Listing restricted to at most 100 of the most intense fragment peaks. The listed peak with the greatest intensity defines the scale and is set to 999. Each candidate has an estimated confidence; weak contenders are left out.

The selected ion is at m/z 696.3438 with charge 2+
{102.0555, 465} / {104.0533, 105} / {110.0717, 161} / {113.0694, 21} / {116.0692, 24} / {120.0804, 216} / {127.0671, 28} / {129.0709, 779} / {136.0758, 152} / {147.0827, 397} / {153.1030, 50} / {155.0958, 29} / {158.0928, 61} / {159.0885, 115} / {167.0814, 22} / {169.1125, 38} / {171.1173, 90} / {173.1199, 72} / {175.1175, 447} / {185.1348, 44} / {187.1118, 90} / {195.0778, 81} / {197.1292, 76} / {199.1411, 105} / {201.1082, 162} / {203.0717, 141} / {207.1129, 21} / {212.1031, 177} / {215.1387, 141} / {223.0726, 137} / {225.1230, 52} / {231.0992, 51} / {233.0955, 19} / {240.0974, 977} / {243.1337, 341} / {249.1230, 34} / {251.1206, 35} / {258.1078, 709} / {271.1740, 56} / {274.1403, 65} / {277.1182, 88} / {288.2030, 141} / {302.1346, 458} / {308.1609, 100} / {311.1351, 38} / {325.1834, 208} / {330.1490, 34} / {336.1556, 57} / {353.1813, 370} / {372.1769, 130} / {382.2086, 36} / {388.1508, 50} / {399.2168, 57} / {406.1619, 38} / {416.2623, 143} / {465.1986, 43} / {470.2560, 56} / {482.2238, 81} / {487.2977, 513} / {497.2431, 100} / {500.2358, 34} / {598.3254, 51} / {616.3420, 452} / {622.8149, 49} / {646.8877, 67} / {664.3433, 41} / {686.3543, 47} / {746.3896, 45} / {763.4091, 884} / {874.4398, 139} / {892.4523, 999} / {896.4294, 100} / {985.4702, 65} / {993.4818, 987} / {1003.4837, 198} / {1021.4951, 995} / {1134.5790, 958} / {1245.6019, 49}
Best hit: EQLEEFEAQLR
Chance of being right: 0.99
Molecular formula: C60H94N16O22 | Calculated monoisotopic mass: 1390.6729 Da | Error: +0.1 ppm | Bonds covered: 9 of 10 | Precursor neutral mass: 1390.673 Da | Stretches of unproven order: E1-Q2
Peak identities:
892.4523 → y7
1021.4951 → y8
240.0974 → b2-H2O
1134.5790 → y9
763.4091 → y6
258.1078 → b2
487.2977 → y4
102.0555 → a1
616.3420 → y5
175.1175 → y1
353.1813 → b3-H2O
243.1337 → int LE
120.0804 → imm. F
1003.4837 → y8-H2O
416.2623 → y3
215.1387 → int LE-CO
288.2030 → y2
874.4398 → y7-H2O
372.1769 → int LEE
277.1182 → int EF
482.2238 → b4-H2O
158.0928 → y1-NH3
271.1740 → y2-NH3
225.1230 → int LE-H2O
598.3254 → y5-H2O
388.1508 → int EEF-H2O
1245.6019 → y10-NH3
622.8149 → y10-H2O++
746.3896 → y6-NH3
406.1619 → int EEF
382.2086 → y6++
500.2358 → b4
249.1230 → int EF-CO

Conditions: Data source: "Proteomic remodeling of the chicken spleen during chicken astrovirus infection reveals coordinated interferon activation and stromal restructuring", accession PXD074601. The material is from Gallus gallus. Conditions of this sample: strain: specific-pathogen-free White Leghorn; material: spleen; time: 4 days post-infection. The digesting enzyme was trypsin. Spectra from Q Exactive.